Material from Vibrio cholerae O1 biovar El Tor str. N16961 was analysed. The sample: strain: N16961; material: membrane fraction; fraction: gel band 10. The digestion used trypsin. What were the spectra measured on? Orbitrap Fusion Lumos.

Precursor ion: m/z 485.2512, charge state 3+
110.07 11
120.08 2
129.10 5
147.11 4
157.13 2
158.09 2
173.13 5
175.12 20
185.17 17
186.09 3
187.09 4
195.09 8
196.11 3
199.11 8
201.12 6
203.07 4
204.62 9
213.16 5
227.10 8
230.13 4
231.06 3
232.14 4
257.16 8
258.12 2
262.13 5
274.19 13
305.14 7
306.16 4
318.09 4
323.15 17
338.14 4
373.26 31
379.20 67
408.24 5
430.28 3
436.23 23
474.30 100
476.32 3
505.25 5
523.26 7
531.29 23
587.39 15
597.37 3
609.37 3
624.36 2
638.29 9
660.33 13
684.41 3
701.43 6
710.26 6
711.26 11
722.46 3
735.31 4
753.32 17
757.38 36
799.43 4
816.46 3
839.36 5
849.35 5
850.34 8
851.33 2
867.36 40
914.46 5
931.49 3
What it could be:
1) HGQISDDNITVVR (0.99)
Elemental formula: C60H100N20O22; Precursor mass error: -0.2 ppm; Bond coverage: 11 of 12; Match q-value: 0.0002; Taxon: Vibrio cholerae; Neutral mass: 1452.732 Da; Order not shown by the fragments: H1-G2
Ions assigned: 110.07: immonium H, 158.09: y1-NH3, 173.13: int(IS-CO), 175.12: y1, 186.09: int(GQ), 195.09: b2, 201.12: int(IS), 203.07: int(SD), 231.06: int(DD), 257.16: y2-NH3, 262.13: b5^2+, 274.19: y2, 305.14: b3-H2O, 318.09: int(SDD), 323.15: b3, 373.26: y3, 408.24: a4, 436.23: b4, 474.30: y4, 505.25: b5-H2O, 523.26: b5, 587.39: y5, 638.29: b6, 684.41: y6-NH3, 701.43: y6, 735.31: b7-H2O, 753.32: b7, 799.43: y7-NH3, 816.46: y7, 839.36: a8, 849.35: b8-H2O, 850.34: b8-NH3, 867.36: b8, 914.46: y8-NH3, 931.49: y8